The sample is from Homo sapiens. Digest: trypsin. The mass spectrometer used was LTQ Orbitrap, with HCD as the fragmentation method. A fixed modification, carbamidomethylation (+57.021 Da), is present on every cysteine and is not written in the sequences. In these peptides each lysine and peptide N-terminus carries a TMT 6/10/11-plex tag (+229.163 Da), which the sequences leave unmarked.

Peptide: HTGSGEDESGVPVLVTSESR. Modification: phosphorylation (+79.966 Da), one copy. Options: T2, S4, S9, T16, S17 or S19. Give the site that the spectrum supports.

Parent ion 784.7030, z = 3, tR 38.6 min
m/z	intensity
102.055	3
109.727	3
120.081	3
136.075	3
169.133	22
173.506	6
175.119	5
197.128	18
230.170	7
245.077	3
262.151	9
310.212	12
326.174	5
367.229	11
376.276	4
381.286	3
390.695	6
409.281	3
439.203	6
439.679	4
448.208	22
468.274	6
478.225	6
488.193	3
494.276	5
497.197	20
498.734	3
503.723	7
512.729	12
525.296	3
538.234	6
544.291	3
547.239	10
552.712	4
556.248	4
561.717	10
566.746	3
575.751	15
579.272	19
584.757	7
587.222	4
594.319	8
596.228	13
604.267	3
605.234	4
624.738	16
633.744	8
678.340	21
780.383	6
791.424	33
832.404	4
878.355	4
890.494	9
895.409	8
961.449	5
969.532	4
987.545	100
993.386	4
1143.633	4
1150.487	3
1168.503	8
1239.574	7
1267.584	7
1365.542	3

The modified site is S4, giving HTGS[+79.9663]GEDESGVPVLVTSESR. S4 fits b2 at 468.274 and b3 at 525.296; the alternative, T2, fails to. The observation of b6^2+ at 439.679, b7^2+ at 497.197 and b8^2+ at 561.717 is consistent with S4 and inconsistent with S9. Agreement with y6 at 678.340, y7 at 791.424 and y9 at 987.545 is found for S4 but not for T16.

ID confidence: high, 99%
Ion assignments:
| m/z | ion |
|---|---|
| 175.119 | y1 |
| 262.151 | y2 |
| 478.225 | y4 |
| 579.272 | y5 |
| 678.340 | y6 |
| 791.424 | y7 |
| 890.494 | y8 |
| 987.545 | y9 |
| 494.276 | y9^2+ |
| 1143.633 | y11 |
| 367.229 | b1 |
| 468.274 | b2 |
| 525.296 | b3 |
| 878.355 | b6 |
| 439.679 | b6^2+ |
| 993.386 | b7 |
| 497.197 | b7^2+ |
| 561.717 | b8^2+ |
| 605.234 | b9^2+ |
| 633.744 | b10^2+ |
| 1365.542 | b11 |
| 969.532 | y9-18 |
| 594.319 | b4-98 |
| 326.174 | b5-98^2+ |
| 780.383 | b6-98 |
| 390.695 | b6-98^2+ |
| 895.409 | b7-98 |
| 448.208 | b7-98^2+ |
| 488.193 | b7-18^2+ |
| 512.729 | b8-98^2+ |
| 552.712 | b8-18^2+ |
| 556.248 | b9-98^2+ |
| 596.228 | b9-18^2+ |
| 1168.503 | b10-98 |
| 584.757 | b10-98^2+ |
| 624.738 | b10-18^2+ |
| 1267.584 | b11-98 |
| 169.133 | int. VP-28 |
| 197.128 | int. VP |
| 245.077 | int. ED |
| 310.212 | int. PVL |
| 409.281 | int. VPVL |
| 102.055 | immonium E |
| 230.170 | whole tag |